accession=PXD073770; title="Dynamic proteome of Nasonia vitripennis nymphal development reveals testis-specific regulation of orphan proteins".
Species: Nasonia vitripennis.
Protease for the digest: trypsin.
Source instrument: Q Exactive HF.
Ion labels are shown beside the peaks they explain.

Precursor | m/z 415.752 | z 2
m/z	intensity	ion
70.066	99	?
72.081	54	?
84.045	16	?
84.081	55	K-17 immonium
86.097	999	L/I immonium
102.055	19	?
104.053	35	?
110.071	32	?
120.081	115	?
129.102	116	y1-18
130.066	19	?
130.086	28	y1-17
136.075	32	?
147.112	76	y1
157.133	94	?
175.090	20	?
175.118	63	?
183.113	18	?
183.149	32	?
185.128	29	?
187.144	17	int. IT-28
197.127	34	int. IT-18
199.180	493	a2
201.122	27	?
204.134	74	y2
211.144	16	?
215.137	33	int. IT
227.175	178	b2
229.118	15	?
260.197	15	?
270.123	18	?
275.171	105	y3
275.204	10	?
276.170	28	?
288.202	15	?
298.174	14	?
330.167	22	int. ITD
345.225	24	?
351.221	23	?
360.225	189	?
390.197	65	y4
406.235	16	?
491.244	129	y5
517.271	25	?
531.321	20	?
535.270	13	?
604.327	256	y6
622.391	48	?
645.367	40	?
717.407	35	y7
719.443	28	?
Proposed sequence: LLITDAGK 0.99
Molecular formula: C37H67N9O12; Monoisotopic mass: 829.4909 Da; Intensity explained: 68%; Protein's organism: Nasonia vitripennis; Residues the ladder does not order: none